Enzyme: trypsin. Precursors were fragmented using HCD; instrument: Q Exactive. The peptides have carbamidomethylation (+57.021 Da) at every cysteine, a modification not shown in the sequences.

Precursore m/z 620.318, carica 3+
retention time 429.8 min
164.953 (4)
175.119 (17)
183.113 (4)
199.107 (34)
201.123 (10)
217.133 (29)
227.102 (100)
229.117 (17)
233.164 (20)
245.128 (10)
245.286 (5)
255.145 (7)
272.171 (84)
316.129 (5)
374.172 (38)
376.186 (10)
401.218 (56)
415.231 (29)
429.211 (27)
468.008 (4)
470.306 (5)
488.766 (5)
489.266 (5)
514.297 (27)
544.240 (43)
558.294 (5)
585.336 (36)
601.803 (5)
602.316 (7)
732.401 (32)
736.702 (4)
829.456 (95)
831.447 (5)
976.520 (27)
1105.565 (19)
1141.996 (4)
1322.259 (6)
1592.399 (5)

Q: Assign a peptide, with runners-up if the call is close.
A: [Gln->pyro-Glu]-QGFIDLPEFPFALEPR - 0.99

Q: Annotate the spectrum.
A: [(175.119, "y1"), (199.107, "int(PE-28)"), (201.123, "int(ID-28)"), (217.133, "int(FP-28)"), (227.102, "int(PE)"), (229.117, "int(ID)"), (245.128, "int(FP)"), (255.145, "y2-17"), (272.171, "y2"), (316.129, "b3"), (374.172, "int(PEF)"), (376.186, "int(FID)"), (401.218, "y3"), (415.231, "y7^2+"), (429.211, "b4"), (488.766, "y8^2+"), (489.266, "y8^2+ isotope"), (514.297, "y4"), (544.240, "b5"), (558.294, "int(PFALE)"), (585.336, "y5"), (732.401, "y6"), (829.456, "y7"), (976.520, "y8"), (1105.565, "y9")]

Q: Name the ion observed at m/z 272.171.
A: m/z 272.171, ion y2, the last 2 residues (PR), charge 1+.